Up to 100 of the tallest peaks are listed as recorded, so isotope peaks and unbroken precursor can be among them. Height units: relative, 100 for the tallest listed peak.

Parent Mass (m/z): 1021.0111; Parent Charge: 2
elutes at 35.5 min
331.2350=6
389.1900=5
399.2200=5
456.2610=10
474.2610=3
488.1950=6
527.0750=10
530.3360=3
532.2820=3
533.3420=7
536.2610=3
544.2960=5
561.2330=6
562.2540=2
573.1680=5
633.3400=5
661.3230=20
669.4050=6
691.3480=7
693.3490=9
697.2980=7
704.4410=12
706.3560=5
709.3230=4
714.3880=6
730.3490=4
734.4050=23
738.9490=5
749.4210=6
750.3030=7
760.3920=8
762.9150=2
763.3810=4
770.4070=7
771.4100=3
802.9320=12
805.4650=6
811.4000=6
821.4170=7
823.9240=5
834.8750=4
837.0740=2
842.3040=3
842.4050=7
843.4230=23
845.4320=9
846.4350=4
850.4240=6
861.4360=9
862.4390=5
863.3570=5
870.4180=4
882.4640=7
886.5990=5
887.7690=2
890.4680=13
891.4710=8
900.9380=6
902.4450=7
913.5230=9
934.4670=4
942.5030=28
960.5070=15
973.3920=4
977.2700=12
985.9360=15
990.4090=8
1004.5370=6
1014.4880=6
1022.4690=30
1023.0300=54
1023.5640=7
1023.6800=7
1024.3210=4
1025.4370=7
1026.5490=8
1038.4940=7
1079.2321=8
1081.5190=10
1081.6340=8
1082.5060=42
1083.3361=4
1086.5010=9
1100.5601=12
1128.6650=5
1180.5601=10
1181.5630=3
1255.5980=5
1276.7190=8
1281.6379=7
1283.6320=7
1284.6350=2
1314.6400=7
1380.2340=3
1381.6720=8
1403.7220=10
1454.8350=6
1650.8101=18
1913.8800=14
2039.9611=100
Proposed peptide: EVFDAVVTVPAYFNDAQR
Reliability: 0.85
Modifications: none; Elemental formula: C93H137N23O29; Monoisotopic mass: 2039.9953 Da; Backbone bonds with an ion: 5 of 17; Observed mass: 2040.008 Da; Residues the ladder does not order: E1-A5, P10-R18
Explained peaks:
1081.5190	y9
1180.5601	y10
1281.6379	y11
562.2540	b5
661.3230	b6
760.3920	b7
861.4360	b8
960.5070	b9
843.4230	b8-H2O
942.5030	b9-H2O
1650.8101	b15-NH3
862.4390	b8 M+1
1181.5630	y10 M+1

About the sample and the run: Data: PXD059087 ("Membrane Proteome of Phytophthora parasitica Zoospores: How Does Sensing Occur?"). Taxon: Phytophthora nicotianae. The study asks which membrane proteins of Phytophthora parasitica zoospores could mediate environmental sensing, and whether they are polarized between flagella and cell body. Flagella and cell bodies were separated by vortexing, enriched for membrane proteins, gel-fractionated into bands and analysed by label-free LC-MS/MS in four biological replicates per fraction. Conditions of this sample: material: zoospore flagella membrane fraction; time: zoospore stage; medium: V8 liquid medium, then 2% water agar for 7 days, zoospores released in water; extract: membrane-enriched (Mem-PER), SDS-PAGE gel band in-gel tryptic digest. Protein cleavage by trypsin. Instrument = timsTOF Pro.